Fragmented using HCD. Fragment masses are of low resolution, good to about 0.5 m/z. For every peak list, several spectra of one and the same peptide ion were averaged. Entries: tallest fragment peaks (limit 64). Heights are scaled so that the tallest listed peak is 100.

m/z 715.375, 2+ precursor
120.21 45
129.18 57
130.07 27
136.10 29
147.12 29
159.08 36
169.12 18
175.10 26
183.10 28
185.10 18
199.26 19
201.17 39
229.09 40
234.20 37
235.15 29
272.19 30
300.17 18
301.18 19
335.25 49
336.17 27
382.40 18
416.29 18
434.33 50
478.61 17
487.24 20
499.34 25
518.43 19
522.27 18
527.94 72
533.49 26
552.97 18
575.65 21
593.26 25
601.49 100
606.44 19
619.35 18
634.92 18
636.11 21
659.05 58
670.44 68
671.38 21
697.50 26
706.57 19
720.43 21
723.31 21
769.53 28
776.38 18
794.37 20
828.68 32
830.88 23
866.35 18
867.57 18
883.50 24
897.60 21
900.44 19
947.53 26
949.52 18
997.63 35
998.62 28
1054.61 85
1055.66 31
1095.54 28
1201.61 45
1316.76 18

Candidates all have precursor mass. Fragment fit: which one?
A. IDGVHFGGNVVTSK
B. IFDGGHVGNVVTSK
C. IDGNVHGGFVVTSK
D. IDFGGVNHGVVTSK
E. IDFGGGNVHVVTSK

E (IDFGGGNVHVVTSK).

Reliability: 0.99
Peak identities:
- y1, 147.12
- y2, 234.20
- y3, 335.25
- y4, 434.33
- y5, 533.49
- y6, 670.44
- y7, 769.53
- y8, 883.50
- y10, 997.63
- y11, 1054.61
- y11^2+, 527.94
- y12, 1201.61
- y12^2+, 601.49
- y13, 1316.76
- y13^2+, 659.05
- b2, 229.09
- b9, 897.60
- b11, 1095.54
- y1-18, 129.18
- y4-18, 416.29
- a2, 201.17
- prec-18^2+, 706.57
- immonium F, 120.21
- y6 iso1, 671.38
- y10 iso1, 998.62
- y11 iso1, 1055.66